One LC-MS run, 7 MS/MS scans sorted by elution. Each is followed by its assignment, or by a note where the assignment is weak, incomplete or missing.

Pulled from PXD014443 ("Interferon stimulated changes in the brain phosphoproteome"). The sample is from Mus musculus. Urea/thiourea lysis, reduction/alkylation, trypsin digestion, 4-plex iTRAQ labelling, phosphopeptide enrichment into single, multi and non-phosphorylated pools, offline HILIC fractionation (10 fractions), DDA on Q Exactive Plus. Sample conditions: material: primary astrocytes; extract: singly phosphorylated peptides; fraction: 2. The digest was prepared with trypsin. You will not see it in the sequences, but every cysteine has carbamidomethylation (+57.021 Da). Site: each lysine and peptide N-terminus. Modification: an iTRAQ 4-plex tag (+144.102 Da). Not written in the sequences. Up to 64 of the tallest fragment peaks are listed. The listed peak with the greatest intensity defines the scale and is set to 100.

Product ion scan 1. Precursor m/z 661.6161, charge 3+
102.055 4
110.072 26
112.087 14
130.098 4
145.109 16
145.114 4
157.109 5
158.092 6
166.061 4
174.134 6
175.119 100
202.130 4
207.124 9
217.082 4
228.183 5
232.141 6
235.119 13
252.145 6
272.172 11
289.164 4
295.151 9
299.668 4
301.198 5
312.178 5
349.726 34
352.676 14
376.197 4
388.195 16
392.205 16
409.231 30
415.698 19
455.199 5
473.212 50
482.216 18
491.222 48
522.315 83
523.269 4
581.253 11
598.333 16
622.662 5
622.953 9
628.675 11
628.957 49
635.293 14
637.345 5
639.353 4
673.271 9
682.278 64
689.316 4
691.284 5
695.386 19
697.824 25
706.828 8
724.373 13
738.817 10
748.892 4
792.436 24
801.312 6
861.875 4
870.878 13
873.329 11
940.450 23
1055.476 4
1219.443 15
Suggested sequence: GSSDGRGS[Phospho]DSESDLPHR
Probability correct: 0.99
Could also be: none
Fragment matches:
102.055 4 E immonium
110.072 26 H immonium
112.087 14 R-NH3 immonium
130.098 4 ?
145.109 16 tag ion
145.114 4 ?
157.109 5 y1-H2O
158.092 6 y1-NH3
166.061 4 ?
174.134 6 a1
175.119 100 y1
202.130 4 b1
207.124 9 int. PH-CO
217.082 4 int. SE
228.183 5 ?
232.141 6 ?
235.119 13 int. PH
252.145 6 ?
272.172 11 ?
289.164 4 b2
295.151 9 y2-NH3
299.668 4 ?
301.198 5 ?
312.178 5 y2
349.726 34 ?
352.676 14 b6++
376.197 4 b3
388.195 16 ?
392.205 16 y3-NH3
409.231 30 y3
415.698 19 b8-H3PO4++
455.199 5 ?
473.212 50 b4-H2O
482.216 18 ?
491.222 48 b4
522.315 83 y4
523.269 4 ?
581.253 11 b11-H3PO4++
598.333 16 ?
622.662 5 ?
622.953 9 ?
628.675 11 ?
628.957 49 parent-H3PO4+++
635.293 14 ?
637.345 5 y5
639.353 4 ?
673.271 9 ?
682.278 64 b13-H3PO4++
689.316 4 ?
691.284 5 ?
695.386 19 ?
697.824 25 y13-H3PO4++
706.828 8 ?
724.373 13 y6
738.817 10 b14-H3PO4++
748.892 4 ?
792.436 24 ?
801.312 6 ?
861.875 4 ?
870.878 13 ?
873.329 11 ?
940.450 23 y8
1055.476 4 y9
1219.443 15 ?

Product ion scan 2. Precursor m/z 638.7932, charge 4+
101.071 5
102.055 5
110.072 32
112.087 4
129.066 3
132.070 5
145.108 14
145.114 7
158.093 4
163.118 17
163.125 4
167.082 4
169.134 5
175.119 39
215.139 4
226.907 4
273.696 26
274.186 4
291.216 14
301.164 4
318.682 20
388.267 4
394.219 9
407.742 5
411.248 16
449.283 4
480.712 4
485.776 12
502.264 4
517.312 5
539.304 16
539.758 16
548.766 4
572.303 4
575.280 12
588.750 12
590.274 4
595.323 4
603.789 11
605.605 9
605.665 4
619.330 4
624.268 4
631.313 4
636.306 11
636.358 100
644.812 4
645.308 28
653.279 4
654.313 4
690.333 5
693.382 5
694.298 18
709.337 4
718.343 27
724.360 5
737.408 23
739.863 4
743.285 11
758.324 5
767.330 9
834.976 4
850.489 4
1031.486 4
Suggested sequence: S[Phospho]HSRQAS[Phospho]TDAGTAGALTPQHVR
Probability correct: 0.40
Could also be: S[Phospho]HS[Phospho]RQASTDAGTAGALTPQHVR, 0.30; SHS[Phospho]RQAS[Phospho]TDAGTAGALTPQHVR, 0.15; another sequence or form, 0.15
Positional isomers that this scan does not fully resolve.
Fragment matches, assuming the first:
101.071 5 Q immonium
102.055 5 ?
110.072 32 H immonium
112.087 4 R-NH3 immonium
129.066 3 int. AG
132.070 5 ?
145.108 14 tag ion
145.114 7 ?
158.093 4 y1-NH3
163.118 17 ?
163.125 4 ?
167.082 4 ?
169.134 5 ?
175.119 39 y1
215.139 4 int. LT
226.907 4 ?
273.696 26 ?
274.186 4 y2
291.216 14 ?
301.164 4 ?
318.682 20 y5++
388.267 4 ?
394.219 9 y3-NH3
407.742 5 ?
411.248 16 y3
449.283 4 ?
480.712 4 b7-H3PO4++
485.776 12 ?
502.264 4 ?
517.312 5 ?
539.304 16 y4
539.758 16 ?
548.766 4 ?
572.303 4 ?
575.280 12 ?
588.750 12 b9-H3PO4++
590.274 4 ?
595.323 4 y12-H2O++
603.789 11 ?
605.605 9 ?
605.665 4 ?
619.330 4 y5-NH3
624.268 4 b10-H3PO4++
631.313 4 ?
636.306 11 ?
636.358 100 y5
644.812 4 ?
645.308 28 ?
653.279 4 ?
654.313 4 ?
690.333 5 ?
693.382 5 ?
694.298 18 ?
709.337 4 ?
718.343 27 ?
724.360 5 ?
737.408 23 y6
739.863 4 ?
743.285 11 b12-H2O++
758.324 5 ?
767.330 9 b14-H3PO4++
834.976 4 ?
850.489 4 y7
1031.486 4 ?

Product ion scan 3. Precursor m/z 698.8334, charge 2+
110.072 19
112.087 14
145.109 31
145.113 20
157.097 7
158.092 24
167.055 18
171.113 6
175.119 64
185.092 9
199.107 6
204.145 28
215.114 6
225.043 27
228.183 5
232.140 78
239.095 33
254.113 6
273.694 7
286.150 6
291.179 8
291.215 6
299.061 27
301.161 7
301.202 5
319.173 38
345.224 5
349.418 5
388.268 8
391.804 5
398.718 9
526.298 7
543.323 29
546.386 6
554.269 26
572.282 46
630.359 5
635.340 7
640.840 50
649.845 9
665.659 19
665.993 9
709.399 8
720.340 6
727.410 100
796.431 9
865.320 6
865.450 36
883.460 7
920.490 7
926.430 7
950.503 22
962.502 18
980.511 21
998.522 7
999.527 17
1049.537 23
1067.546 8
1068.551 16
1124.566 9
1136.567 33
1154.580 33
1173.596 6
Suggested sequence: SSPSS[Phospho]PSPTLGR
Probability correct: 0.95
Could also be: none
Fragment matches:
110.072 19 ?
112.087 14 R-NH3 immonium
145.109 31 tag ion
145.113 20 ?
157.097 7 int. SP-CO
158.092 24 y1-NH3
167.055 18 ?
171.113 6 int. LG
175.119 64 y1
185.092 9 int. SP
199.107 6 int. PT
204.145 28 a1
215.114 6 y2-NH3
225.043 27 ?
228.183 5 ?
232.140 78 b1
239.095 33 ?
254.113 6 ?
273.694 7 ?
286.150 6 ?
291.179 8 a2
291.215 6 ?
299.061 27 ?
301.161 7 b2-H2O
301.202 5 ?
319.173 38 b2
345.224 5 y3
349.418 5 ?
388.268 8 ?
391.804 5 ?
398.718 9 y8-H3PO4++
526.298 7 y5-NH3
543.323 29 y5
546.386 6 ?
554.269 26 ?
572.282 46 b5-H3PO4
630.359 5 y6
635.340 7 ?
640.840 50 ?
649.845 9 parent-H3PO4++
665.659 19 ?
665.993 9 ?
709.399 8 y7-H2O
720.340 6 ?
727.410 100 y7
796.431 9 y8-H3PO4
865.320 6 ?
865.450 36 ?
883.460 7 y9-H3PO4
920.490 7 ?
926.430 7 ?
950.503 22 ?
962.502 18 ?
980.511 21 y10-H3PO4
998.522 7 ?
999.527 17 ?
1049.537 23 ?
1067.546 8 b10-H3PO4
1068.551 16 ?
1124.566 9 b11-H3PO4
1136.567 33 ?
1154.580 33 ?
1173.596 6 ?

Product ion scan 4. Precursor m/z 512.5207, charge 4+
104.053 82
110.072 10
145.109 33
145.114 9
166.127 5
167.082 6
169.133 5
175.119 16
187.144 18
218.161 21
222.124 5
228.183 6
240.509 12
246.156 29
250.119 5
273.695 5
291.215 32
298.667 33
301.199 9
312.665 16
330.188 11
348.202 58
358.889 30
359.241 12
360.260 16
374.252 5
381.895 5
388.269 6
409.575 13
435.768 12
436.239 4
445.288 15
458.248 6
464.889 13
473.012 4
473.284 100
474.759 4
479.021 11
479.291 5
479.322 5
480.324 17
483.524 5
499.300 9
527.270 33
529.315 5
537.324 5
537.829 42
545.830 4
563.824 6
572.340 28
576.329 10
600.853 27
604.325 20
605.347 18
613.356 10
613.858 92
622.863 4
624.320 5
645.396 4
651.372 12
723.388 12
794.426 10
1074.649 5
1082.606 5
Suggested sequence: TLNMTTS[Phospho]PEEKRK
Probability correct: 0.98
Could also be: none
Fragment matches:
104.053 82 M immonium
110.072 10 ?
145.109 33 tag ion
145.114 9 ?
166.127 5 ?
167.082 6 ?
169.133 5 ?
175.119 16 ?
187.144 18 ?
218.161 21 a1
222.124 5 ?
228.183 6 ?
240.509 12 y3+++
246.156 29 b1
250.119 5 ?
273.695 5 ?
291.215 32 y1
298.667 33 ?
301.199 9 ?
312.665 16 ?
330.188 11 ?
348.202 58 ?
358.889 30 y6+++
359.241 12 b2
360.260 16 y3++
374.252 5 ?
381.895 5 ?
388.269 6 ?
409.575 13 ?
435.768 12 ?
436.239 4 ?
445.288 15 a3
458.248 6 ?
464.889 13 ?
473.012 4 ?
473.284 100 b3
474.759 4 ?
479.021 11 ?
479.291 5 ?
479.322 5 ?
480.324 17 ?
483.524 5 ?
499.300 9 ?
527.270 33 ?
529.315 5 y6-NH3++
537.324 5 ?
537.829 42 y6++
545.830 4 ?
563.824 6 ?
572.340 28 y7-H3PO4++
576.329 10 a4
600.853 27 ?
604.325 20 b4
605.347 18 ?
613.356 10 ?
613.858 92 ?
622.863 4 y8-H3PO4++
624.320 5 ?
645.396 4 ?
651.372 12 ?
723.388 12 ?
794.426 10 ?
1074.649 5 y6
1082.606 5 ?

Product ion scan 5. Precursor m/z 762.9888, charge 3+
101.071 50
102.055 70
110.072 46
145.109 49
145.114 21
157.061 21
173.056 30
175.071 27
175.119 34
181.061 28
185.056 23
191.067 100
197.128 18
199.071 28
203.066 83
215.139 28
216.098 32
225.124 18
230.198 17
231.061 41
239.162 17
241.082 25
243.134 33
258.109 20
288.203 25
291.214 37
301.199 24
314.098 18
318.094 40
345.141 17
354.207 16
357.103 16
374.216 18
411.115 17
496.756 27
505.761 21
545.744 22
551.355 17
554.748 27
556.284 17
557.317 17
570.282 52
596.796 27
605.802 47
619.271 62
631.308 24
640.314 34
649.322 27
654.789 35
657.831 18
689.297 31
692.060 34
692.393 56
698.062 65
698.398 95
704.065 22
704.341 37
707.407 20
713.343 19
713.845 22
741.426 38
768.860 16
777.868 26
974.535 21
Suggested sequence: IHRSS[Phospho]SSEEASQELESDDG
Probability correct: 0.45
Could also be: IHRS[Phospho]SSSEEASQELESDDG, 0.35; IHRSSSS[Phospho]EEASQELESDDG, 0.10; IHRSSS[Phospho]SEEASQELESDDG, 0.10
Positional isomers that this scan does not fully resolve.
Fragment matches, assuming the first:
101.071 50 Q immonium
102.055 70 E immonium
110.072 46 H immonium
145.109 49 tag ion
145.114 21 ?
157.061 21 ?
173.056 30 y2-H2O
175.071 27 ?
175.119 34 ?
181.061 28 ?
185.056 23 ?
191.067 100 y2
197.128 18 ?
199.071 28 ?
203.066 83 ?
215.139 28 ?
216.098 32 ?
225.124 18 ?
230.198 17 a1
231.061 41 ?
239.162 17 ?
241.082 25 ?
243.134 33 ?
258.109 20 ?
288.203 25 ?
291.214 37 ?
301.199 24 ?
314.098 18 ?
318.094 40 int. SDD
345.141 17 int. SQE
354.207 16 b5-H3PO4++
357.103 16 ?
374.216 18 ?
411.115 17 ?
496.756 27 ?
505.761 21 b8-H3PO4++
545.744 22 b8-H2O++
551.355 17 b3
554.748 27 b8++
556.284 17 ?
557.317 17 ?
570.282 52 b9-H3PO4++
596.796 27 ?
605.802 47 b10-H3PO4++
619.271 62 b9++
631.308 24 ?
640.314 34 ?
649.322 27 b11-H3PO4++
654.789 35 b10++
657.831 18 ?
689.297 31 b11-H2O++
692.060 34 ?
692.393 56 ?
698.062 65 ?
698.398 95 ?
704.065 22 ?
704.341 37 ?
707.407 20 b5-H3PO4
713.343 19 b12-H3PO4++
713.845 22 b12-H3PO4++ isotope
741.426 38 ?
768.860 16 ?
777.868 26 b13-H3PO4++
974.535 21 ?

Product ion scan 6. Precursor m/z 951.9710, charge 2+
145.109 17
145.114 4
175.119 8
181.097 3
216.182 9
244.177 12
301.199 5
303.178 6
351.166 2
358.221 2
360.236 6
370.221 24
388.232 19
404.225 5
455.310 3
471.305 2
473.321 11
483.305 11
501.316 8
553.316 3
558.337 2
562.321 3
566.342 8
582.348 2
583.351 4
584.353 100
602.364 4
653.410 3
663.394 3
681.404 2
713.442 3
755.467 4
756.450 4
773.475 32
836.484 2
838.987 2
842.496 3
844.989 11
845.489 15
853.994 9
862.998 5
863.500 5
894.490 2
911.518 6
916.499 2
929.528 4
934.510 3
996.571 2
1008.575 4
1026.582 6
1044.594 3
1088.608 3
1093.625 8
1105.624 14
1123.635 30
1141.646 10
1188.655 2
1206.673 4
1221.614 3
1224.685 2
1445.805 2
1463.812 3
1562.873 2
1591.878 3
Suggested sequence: VGSLT[Phospho]PPSS[Phospho]PKTQR
Probability correct: 0.90
Could also be: none
Fragment matches:
145.109 17 tag ion
145.114 4 ?
175.119 8 y1
181.097 3 ?
216.182 9 a1
244.177 12 b1
301.199 5 b2
303.178 6 y2
351.166 2 ?
358.221 2 ?
360.236 6 a3
370.221 24 b3-H2O
388.232 19 b3
404.225 5 y3
455.310 3 ?
471.305 2 int. PKT
473.321 11 a4
483.305 11 b4-H2O
501.316 8 b4
553.316 3 ?
558.337 2 ?
562.321 3 y9-H3PO4++
566.342 8 ?
582.348 2 ?
583.351 4 ?
584.353 100 b5-H3PO4
602.364 4 ?
653.410 3 ?
663.394 3 ?
681.404 2 b6-H3PO4
713.442 3 ?
755.467 4 y5-H2O
756.450 4 y5-NH3
773.475 32 y5
836.484 2 ?
838.987 2 ?
842.496 3 y6-H3PO4
844.989 11 ?
845.489 15 ?
853.994 9 ?
862.998 5 ?
863.500 5 ?
894.490 2 ?
911.518 6 ?
916.499 2 ?
929.528 4 y7-H3PO4
934.510 3 ?
996.571 2 ?
1008.575 4 ?
1026.582 6 y8-H3PO4
1044.594 3 ?
1088.608 3 ?
1093.625 8 ?
1105.624 14 ?
1123.635 30 y9-H3PO4
1141.646 10 ?
1188.655 2 ?
1206.673 4 ?
1221.614 3 y9
1224.685 2 ?
1445.805 2 ?
1463.812 3 ?
1562.873 2 ?
1591.878 3 ?

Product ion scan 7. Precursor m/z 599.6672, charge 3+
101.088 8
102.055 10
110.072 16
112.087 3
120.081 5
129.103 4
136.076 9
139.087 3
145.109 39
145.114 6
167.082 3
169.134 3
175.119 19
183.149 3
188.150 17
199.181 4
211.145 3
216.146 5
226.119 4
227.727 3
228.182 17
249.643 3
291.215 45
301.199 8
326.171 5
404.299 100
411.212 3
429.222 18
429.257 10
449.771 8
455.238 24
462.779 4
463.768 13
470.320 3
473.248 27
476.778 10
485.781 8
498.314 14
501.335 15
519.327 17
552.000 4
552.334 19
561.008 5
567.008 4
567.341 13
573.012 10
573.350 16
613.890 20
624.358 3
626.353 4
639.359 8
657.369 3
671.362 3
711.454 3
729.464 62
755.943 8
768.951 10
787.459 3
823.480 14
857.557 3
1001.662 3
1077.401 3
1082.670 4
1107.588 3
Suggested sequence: ASTS[Phospho]PQKPLDLK
Probability correct: 0.75
Could also be: AS[Phospho]TSPQKPLDLK, 0.10; AST[Phospho]SPQKPLDLK, 0.10
Positional isomers that this scan does not fully resolve.
Fragment matches, assuming the first:
101.088 8 ?
102.055 10 ?
110.072 16 ?
112.087 3 ?
120.081 5 ?
129.103 4 ?
136.076 9 ?
139.087 3 ?
145.109 39 tag ion
145.114 6 ?
167.082 3 ?
169.134 3 ?
175.119 19 ?
183.149 3 int. PL-CO
188.150 17 a1
199.181 4 ?
211.145 3 int. PL
216.146 5 b1
226.119 4 int. PQ
227.727 3 ?
228.182 17 ?
249.643 3 ?
291.215 45 y1
301.199 8 ?
326.171 5 int. PLD
404.299 100 y2
411.212 3 ?
429.222 18 ?
429.257 10 ?
449.771 8 ?
455.238 24 ?
462.779 4 ?
463.768 13 ?
470.320 3 ?
473.248 27 b4-H3PO4
476.778 10 ?
485.781 8 b7-H3PO4++
498.314 14 int. PQK
501.335 15 y6++
519.327 17 y3
552.000 4 ?
552.334 19 ?
561.008 5 ?
567.008 4 parent-H3PO4+++
567.341 13 ?
573.012 10 ?
573.350 16 ?
613.890 20 y8++
624.358 3 ?
626.353 4 ?
639.359 8 ?
657.369 3 ?
671.362 3 ?
711.454 3 y5-H2O
729.464 62 y5
755.943 8 ?
768.951 10 ?
787.459 3 ?
823.480 14 int. PQKPLD
857.557 3 ?
1001.662 3 y6
1077.401 3 ?
1082.670 4 ?
1107.588 3 ?